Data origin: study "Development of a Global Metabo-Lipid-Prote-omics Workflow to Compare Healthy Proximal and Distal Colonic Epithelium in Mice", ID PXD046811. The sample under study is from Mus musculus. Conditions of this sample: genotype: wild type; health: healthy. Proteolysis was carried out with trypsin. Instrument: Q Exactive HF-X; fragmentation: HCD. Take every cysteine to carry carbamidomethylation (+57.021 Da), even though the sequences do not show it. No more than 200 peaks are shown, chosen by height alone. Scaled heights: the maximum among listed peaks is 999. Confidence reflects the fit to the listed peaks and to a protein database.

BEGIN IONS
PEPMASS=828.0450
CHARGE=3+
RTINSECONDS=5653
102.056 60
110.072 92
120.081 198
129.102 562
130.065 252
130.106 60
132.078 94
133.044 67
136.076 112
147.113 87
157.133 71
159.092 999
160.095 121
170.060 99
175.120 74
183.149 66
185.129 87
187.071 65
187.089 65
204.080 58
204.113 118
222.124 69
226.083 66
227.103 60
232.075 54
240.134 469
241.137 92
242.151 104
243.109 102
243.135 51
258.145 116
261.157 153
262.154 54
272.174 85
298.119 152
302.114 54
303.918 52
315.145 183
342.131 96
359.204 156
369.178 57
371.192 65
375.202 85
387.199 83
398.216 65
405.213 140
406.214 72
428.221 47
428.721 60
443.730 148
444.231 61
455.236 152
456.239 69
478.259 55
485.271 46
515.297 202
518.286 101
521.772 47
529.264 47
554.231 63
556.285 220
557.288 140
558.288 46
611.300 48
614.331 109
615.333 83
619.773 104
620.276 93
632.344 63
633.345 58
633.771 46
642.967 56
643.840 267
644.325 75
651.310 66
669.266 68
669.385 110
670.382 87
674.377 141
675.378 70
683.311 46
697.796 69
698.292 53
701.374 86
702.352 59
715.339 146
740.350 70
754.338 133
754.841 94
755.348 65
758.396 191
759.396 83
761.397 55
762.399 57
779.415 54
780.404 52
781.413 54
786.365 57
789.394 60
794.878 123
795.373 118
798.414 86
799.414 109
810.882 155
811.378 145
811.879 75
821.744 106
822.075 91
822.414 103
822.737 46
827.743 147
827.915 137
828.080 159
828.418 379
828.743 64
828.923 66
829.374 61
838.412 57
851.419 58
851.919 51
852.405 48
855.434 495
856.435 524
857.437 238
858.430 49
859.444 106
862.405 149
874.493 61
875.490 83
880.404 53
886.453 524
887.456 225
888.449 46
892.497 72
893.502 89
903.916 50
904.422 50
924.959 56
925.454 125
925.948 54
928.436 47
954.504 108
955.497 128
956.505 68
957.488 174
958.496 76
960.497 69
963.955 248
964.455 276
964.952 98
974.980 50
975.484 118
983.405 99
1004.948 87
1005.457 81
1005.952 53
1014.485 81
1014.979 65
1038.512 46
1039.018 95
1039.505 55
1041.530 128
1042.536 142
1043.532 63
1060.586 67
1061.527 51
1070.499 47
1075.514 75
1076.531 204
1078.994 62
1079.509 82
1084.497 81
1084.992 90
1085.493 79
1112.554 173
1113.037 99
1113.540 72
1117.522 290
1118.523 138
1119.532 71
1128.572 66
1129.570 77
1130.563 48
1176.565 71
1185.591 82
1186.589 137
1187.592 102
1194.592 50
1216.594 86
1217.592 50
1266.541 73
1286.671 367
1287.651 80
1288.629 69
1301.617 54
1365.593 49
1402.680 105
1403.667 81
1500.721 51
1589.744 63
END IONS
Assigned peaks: 147.11 is y1 | 518.29 is y4 | 674.38 is y6 | 789.39 is y7 | 886.45 is y8 | 443.73 is y8^2+ | 957.49 is y9 | 1117.52 is y10 | 1216.59 is y11 | 1402.68 is y12 | 1084.50 is y18^2+ | 315.15 is b2 | 983.41 is b7 | 1266.54 is b9 | 633.77 is b9^2+ | 1365.59 is b10 | 683.31 is b10^2+ | 129.10 is y1-18 | 258.15 is y2-18 | 298.12 is b2-17 | 369.18 is PDGV internal | 102.06 is immonium E | 110.07 is immonium H | 133.04 is immonium C(cam) | 159.09 is immonium W | 130.11 is y1-18 isotope | 160.10 is immonium W isotope | 444.23 is y8^2+ isotope | 675.38 is y6 isotope | 887.46 is y8 isotope | 958.50 is y9 isotope | 1084.99 is y18^2+ isotope | 1085.49 is y18^2+ 2nd isotope | 1118.52 is y10 isotope | 1119.53 is y10 2nd isotope | 1217.59 is y11 isotope
Likeliest peptide: WQWETHDPWVCAPDGVLEEK, very high, 99%
Matched intensity: 25%; Bonds covered: 11 of 19; Organism: Mus musculus; Neutral mass: 2481.113 Da
Probable second peptide in the scan: EKFGAVFLWDTGSSVGEITGHNK (3+, m/z 827.08): 261.16 is y2 | 398.22 is y3 | 405.21 is b3 | 455.24 is y4 | 556.29 is y5 | 632.34 is b6 | 779.42 is b7 | 798.41 is y7 | 855.43 is y8 | 892.50 is b8 | 954.50 is y9 | 1128.57 is y11 | 1185.59 is y12